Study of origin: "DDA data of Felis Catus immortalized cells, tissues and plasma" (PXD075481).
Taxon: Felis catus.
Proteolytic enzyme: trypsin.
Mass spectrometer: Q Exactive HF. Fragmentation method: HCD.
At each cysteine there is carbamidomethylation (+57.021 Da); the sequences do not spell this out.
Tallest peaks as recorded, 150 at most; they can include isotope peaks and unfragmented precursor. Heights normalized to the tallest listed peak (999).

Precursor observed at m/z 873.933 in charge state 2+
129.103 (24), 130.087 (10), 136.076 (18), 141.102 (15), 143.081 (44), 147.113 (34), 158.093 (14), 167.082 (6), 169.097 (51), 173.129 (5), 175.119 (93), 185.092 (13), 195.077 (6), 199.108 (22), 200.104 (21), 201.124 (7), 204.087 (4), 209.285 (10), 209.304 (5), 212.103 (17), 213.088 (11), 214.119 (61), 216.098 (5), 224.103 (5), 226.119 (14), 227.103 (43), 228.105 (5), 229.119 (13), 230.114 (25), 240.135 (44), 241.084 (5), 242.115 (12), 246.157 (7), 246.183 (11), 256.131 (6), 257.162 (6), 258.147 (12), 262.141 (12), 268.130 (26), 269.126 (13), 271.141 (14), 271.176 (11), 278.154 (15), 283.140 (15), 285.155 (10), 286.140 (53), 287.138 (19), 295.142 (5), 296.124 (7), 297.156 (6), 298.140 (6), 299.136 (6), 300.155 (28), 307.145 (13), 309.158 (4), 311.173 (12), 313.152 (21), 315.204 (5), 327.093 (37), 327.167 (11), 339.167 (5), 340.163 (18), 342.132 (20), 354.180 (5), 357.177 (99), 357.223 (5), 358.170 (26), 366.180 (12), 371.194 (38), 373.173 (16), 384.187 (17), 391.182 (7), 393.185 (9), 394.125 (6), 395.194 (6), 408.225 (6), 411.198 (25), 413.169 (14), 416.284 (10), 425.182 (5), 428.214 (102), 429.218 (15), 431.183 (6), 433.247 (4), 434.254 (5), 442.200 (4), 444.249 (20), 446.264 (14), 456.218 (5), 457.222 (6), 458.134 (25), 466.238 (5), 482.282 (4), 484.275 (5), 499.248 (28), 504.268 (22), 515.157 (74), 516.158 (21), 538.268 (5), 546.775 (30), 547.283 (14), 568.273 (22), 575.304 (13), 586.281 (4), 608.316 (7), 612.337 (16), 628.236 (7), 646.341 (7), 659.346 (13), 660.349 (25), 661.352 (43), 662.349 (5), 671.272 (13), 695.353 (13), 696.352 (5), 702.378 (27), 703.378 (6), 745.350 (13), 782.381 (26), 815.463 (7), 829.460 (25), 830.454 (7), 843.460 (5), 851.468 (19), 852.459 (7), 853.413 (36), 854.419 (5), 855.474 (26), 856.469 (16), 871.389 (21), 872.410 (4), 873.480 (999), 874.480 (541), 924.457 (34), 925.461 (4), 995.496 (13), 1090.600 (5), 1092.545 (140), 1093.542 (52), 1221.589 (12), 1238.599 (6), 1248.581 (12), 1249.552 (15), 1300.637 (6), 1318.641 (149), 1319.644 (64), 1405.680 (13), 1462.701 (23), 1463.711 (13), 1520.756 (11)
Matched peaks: y1 at 175.12, y2 at 246.16, y5 at 608.32, y6 at 695.35, y7 at 782.38, y8 at 853.41, y9 at 924.46, y10 at 995.50, y11 at 1092.55, y11^2 at 546.78, y12 at 1221.59, y13 at 1318.64, y14 at 1405.68, y15 at 1462.70, b2 at 143.08, b3 at 214.12, b4 at 285.16, y1-17 at 158.09, y11-17^2 at 538.27, y13-18 at 1300.64, b6-18 at 411.20, a4 at 257.16, internal AAG at 200.10, internal AAS-18 at 212.10, internal AGS at 216.10, internal GSP-18 at 224.10, internal AAS at 230.11, internal PAA at 240.14, internal GSP at 242.12, internal AAAG at 271.14, internal AAGS at 287.14, internal EPA at 298.14, internal PAAA at 311.17, internal AGSP at 313.15, internal PEPA at 395.19, y6+i at 696.35, y8+i at 854.42, y9+i at 925.46, y11+i at 1093.54, y13+i at 1319.64, y15+i at 1463.71
Call: AAAAGSPEPAAASSSFQAR
Posterior probability: 99%
Runners-up: -
Mods: none; Elemental formula: C73H115N23O27; Calculated mass: 1745.8333 Da; Cleavages seen: 15 of 18; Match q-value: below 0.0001; Taxon: Felis catus; Stretches of unproven order: S15-Q17